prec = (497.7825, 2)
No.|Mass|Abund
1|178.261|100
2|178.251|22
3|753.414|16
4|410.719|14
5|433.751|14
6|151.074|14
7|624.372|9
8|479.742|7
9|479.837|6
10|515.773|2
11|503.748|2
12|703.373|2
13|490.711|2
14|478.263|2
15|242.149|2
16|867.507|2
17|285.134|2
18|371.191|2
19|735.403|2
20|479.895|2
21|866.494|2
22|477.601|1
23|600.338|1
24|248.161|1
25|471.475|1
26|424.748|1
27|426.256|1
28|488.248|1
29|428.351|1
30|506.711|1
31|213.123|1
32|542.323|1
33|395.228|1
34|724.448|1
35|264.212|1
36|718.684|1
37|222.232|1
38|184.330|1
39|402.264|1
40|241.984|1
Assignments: 248.16: y2; 395.23: y3; 624.37: y5; 753.41: y6; 866.49: y7; 433.75: y7 2+; 242.15: b3; 371.19: b4; 600.34: b6; 478.26: y4-H2O; 735.40: y6-H2O; 424.75: y7-H2O 2+
Candidate peptides:
#1 GAIEKTFTK [almost certain, 99%]
Modifications: none; Formula: C45H75N11O14; Theoretical neutral mass: 993.5495 Da; Precursor mass error: +1.0 ppm; Bond coverage: 5 of 8; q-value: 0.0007; Protein: WD repeat-containing protein 89 (WDR89, Q96FK6); Measured neutral mass: 993.550 Da; Residues whose order the peaks leave open: G1-A2, K5-T6, T8-K9

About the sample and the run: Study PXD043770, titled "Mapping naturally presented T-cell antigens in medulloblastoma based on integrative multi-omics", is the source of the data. The sample comes from Homo sapiens. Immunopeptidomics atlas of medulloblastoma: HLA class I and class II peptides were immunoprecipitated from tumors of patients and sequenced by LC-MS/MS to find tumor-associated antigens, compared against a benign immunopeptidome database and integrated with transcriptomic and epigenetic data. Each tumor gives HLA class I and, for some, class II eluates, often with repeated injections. Conditions of this sample: material: brain tumor tissue; clinical group: medulloblastoma; extract: HLA class I immunoprecipitation (W6/32). Peptides analyzed as is, no protease digest. The mass spectrometer used was Orbitrap Fusion Lumos, with CID as the fragmentation method.